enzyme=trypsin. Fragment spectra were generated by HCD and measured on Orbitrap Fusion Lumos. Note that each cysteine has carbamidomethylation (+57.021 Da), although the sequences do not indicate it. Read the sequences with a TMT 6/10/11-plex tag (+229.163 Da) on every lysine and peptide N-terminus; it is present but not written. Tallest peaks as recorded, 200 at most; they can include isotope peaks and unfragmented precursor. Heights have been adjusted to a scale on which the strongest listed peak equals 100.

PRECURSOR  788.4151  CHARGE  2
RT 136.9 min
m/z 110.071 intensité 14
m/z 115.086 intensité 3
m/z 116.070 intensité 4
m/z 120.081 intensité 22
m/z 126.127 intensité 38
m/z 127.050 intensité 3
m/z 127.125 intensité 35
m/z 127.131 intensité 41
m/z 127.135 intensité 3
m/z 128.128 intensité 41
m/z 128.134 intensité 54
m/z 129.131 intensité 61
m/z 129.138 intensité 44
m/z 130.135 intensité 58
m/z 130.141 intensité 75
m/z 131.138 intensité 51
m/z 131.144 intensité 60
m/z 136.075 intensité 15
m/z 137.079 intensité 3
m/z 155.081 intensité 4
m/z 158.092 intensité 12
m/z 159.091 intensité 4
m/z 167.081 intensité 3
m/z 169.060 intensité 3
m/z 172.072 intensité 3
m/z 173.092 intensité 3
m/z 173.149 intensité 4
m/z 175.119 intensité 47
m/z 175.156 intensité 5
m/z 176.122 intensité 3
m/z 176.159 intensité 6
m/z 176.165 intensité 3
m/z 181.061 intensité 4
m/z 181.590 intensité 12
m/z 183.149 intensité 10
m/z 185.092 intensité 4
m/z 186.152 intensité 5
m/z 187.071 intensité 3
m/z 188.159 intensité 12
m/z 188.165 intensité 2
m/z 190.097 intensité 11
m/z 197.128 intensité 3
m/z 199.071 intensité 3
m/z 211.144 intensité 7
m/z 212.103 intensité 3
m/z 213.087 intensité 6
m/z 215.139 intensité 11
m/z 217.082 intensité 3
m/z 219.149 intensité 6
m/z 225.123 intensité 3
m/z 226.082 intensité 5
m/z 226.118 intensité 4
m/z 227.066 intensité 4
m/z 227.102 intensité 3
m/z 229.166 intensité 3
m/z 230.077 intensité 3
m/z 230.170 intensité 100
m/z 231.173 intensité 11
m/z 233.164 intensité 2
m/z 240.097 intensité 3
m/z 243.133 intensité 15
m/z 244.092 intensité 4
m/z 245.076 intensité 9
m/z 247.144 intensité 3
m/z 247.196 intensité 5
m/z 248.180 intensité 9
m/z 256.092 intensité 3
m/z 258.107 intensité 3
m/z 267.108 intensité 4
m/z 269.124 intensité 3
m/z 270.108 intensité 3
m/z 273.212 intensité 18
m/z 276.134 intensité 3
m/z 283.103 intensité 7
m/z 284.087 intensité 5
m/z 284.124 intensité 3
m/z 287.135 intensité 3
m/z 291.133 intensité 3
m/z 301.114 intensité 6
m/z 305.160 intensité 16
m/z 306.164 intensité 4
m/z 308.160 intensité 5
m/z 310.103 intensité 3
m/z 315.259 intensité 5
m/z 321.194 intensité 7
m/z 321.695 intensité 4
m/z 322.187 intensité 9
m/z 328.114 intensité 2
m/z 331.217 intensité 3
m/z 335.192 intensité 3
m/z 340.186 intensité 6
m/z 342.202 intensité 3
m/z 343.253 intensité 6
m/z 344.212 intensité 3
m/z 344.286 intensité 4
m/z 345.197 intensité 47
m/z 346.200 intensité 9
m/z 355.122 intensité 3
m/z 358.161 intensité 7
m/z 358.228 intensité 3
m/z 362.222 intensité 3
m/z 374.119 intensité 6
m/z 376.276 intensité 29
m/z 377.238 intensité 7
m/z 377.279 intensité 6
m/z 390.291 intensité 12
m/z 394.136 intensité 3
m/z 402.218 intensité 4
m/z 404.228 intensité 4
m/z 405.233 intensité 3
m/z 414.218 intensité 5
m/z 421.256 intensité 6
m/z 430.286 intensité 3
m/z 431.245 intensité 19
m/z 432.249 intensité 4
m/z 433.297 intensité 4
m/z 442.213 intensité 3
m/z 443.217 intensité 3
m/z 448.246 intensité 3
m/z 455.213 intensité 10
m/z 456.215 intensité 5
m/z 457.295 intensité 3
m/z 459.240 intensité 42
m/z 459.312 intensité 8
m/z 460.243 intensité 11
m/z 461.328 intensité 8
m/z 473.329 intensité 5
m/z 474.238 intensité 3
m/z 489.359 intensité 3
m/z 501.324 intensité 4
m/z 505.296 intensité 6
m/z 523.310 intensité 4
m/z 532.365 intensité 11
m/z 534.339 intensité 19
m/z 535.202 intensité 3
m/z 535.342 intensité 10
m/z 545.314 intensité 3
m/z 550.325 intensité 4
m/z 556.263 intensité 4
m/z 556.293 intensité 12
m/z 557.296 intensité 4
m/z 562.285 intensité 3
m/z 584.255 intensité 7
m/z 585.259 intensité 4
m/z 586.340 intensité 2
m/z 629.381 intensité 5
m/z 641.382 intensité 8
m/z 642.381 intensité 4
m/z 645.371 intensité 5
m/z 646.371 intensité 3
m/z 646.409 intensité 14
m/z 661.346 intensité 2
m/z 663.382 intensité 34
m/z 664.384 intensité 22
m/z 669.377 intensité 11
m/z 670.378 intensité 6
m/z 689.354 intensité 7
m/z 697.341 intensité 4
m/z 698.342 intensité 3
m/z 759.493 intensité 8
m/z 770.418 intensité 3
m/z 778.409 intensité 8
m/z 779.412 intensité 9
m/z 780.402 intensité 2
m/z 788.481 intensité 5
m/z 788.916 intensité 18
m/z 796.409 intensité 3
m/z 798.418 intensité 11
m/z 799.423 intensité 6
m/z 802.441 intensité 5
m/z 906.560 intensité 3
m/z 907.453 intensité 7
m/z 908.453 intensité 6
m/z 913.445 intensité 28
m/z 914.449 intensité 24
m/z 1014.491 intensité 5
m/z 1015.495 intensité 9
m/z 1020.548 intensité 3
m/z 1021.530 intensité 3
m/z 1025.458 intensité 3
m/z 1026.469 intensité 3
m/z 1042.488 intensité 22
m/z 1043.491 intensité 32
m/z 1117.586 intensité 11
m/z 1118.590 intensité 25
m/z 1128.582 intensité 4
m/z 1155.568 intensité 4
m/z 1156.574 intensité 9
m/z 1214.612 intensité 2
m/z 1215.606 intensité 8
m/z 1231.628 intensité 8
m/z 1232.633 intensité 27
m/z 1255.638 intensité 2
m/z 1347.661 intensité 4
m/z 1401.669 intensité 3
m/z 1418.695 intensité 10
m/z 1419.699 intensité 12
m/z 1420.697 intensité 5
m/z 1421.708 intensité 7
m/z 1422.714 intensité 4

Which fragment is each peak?
175.119	y1+
322.187	y2+
421.256	y3+
534.339	y4+
663.382	y5+
778.409	y6+
907.453	y7+
1117.586	y9+
1231.628	y10+
345.197	b1+
459.240	b2+
556.293	b3+
669.377	b4+
798.418	b5+
913.445	b6+
1042.488	b7+
1155.568	b8+
158.092	y1-NH3+
305.160	y2-NH3+
404.228	y3-NH3+
645.371	y5-H2O+
1214.612	y10-NH3+
442.213	b2-NH3+
780.402	b5-H2O+
1025.458	b7-NH3+
431.245	a2+
641.382	a4+
770.418	a5+
1014.491	a7+
779.412	precursor-H2O++
340.186	int. PIE
342.202	int. ELV
358.161	int. IED
374.119	int. EDE
455.213	int. PIED
584.255	int. PIEDE
697.341	int. PIEDEL
120.081	imm. F
230.170	cleaved tag
126.127	reporter ion
127.125	reporter ion
127.131	reporter ion
127.135	reporter ion
128.128	reporter ion
128.134	reporter ion
129.131	reporter ion
129.138	reporter ion
130.135	reporter ion
130.141	reporter ion
131.138	reporter ion
131.144	reporter ion
176.122	y1+ M+1
231.173	cleaved tag M+1
306.164	y2-NH3+ M+1
346.200	b1+ M+1
432.249	a2+ M+1
456.215	int. PIED M+1
460.243	b2+ M+1
535.342	y4+ M+1
557.296	b3+ M+1
585.259	int. PIEDE M+1
642.381	a4+ M+1
646.371	y5-H2O+ M+1
664.384	y5+ M+1
670.378	b4+ M+1
698.342	int. PIEDEL M+1
799.423	b5+ M+1
908.453	y7+ M+1
914.449	b6+ M+1
1026.469	b7-NH3+ M+1

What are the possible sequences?
DNPIEDELVFR 99%

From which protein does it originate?
Tripartite motif-containing protein 3 (TRIM3, A0A4X1SG42), residues 465 to 475 (shared; other genes: 3).

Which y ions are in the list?
y1, y2, y3, y4, y5, y6, y7, y9 and y10.